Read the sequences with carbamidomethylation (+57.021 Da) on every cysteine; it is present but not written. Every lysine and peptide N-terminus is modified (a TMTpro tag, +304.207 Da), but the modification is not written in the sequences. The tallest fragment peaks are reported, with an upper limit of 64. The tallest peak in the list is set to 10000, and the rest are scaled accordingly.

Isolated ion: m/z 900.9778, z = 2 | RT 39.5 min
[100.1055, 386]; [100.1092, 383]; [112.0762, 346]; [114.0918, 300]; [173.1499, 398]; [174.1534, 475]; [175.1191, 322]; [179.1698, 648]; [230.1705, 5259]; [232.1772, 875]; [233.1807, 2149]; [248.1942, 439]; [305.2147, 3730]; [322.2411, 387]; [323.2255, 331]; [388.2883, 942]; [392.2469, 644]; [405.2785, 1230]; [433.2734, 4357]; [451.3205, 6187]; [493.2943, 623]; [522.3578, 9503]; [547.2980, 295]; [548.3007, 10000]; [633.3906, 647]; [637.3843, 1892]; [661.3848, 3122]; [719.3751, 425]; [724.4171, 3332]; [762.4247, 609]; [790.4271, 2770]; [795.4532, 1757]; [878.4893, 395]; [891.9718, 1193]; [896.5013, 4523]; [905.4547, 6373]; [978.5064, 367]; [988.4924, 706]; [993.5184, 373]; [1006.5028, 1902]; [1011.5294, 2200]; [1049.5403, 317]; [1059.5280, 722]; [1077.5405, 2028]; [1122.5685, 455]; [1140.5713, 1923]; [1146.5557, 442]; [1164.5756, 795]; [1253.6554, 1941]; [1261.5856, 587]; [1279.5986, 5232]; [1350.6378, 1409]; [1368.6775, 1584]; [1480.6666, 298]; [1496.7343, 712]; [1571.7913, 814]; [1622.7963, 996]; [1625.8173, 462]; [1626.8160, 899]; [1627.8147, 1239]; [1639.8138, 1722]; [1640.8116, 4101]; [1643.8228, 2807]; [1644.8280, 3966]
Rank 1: QDIEDTASDAK (confidence 0.99)
Modified residues: only the fixed ones; Elemental formula: C63[13C]14H127N15[15N]4O29; Intensity explained: 71%; Backbone bonds with an ion: 10 of 10; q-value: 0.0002; Source protein: DNA-binding protein RFX5 (RFX5, P48382); Species: Homo sapiens
Fragment matches: 451.32 (y1); 522.36 (y2); 637.38 (y3); 724.42 (y4); 795.45 (y5); 896.50 (y6); 1011.53 (y7); 1140.57 (y8); 1253.66 (y9); 1368.68 (y10); 433.27 (b1); 548.30 (b2); 661.38 (b3); 790.43 (b4); 905.45 (b5); 1006.50 (b6); 1077.54 (b7); 1164.58 (b8); 1279.60 (b9); 1350.64 (b10); 878.49 (y6-H2O); 993.52 (y7-H2O); 1122.57 (y8-H2O); 988.49 (b6-H2O); 1059.53 (b7-H2O); 1146.56 (b8-H2O); 1261.59 (b9-H2O); 405.28 (a1); 633.39 (a3); 978.51 (a6); 1049.54 (a7); 891.97 (parent-H2O^2); 305.21 (tag ion)

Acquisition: Sample details: organism: Homo sapiens; influenza A virus; strain: A549; material: cells; fraction: F13. Protease for the digest: trypsin. Peptides were fragmented with HCD.